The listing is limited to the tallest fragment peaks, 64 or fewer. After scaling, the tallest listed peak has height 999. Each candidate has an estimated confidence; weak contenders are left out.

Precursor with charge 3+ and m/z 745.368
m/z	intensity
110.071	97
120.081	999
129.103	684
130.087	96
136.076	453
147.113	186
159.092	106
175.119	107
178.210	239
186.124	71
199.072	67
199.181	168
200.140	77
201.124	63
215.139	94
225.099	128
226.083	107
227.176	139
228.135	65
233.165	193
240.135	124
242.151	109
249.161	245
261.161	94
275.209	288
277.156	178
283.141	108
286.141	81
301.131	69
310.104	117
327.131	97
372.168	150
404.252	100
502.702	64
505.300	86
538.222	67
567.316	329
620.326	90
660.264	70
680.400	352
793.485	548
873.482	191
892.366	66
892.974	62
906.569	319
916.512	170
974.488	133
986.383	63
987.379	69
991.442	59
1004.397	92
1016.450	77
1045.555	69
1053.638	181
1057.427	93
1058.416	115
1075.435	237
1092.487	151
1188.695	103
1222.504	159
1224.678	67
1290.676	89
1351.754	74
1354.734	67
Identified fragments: 120.081 -> imm F, 129.103 -> y1-H2O, 130.087 -> y1-NH3, 136.076 -> imm Y, 147.113 -> y1, 275.209 -> y2, 404.252 -> y3, 567.316 -> y4, 680.400 -> y5, 793.485 -> y6, 906.569 -> y7, 1053.638 -> y8, 1354.734 -> y11
Possible sequences:
1. (+42.01)-ENM(+15.99)SVNFDDAFILIYEKK	0.90
Elemental formula: C101H152N22O33S; Calculated monoisotopic mass: 2233.0613 Da; Share of listed intensity explained: 45%; Measured neutral mass: 2233.082 Da; Order taken from the database: E1-F7, D8-A10

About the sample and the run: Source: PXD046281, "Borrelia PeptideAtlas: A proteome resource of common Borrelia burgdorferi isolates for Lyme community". Species: Borreliella burgdorferi. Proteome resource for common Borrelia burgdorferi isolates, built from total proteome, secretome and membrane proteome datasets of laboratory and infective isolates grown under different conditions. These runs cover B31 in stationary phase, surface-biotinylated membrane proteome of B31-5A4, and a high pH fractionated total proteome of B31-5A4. Conditions of this sample: run type: fraction series; strain: B31-5A4; extract: total proteome, high pH reversed-phase fractionation; fraction: fraction 6.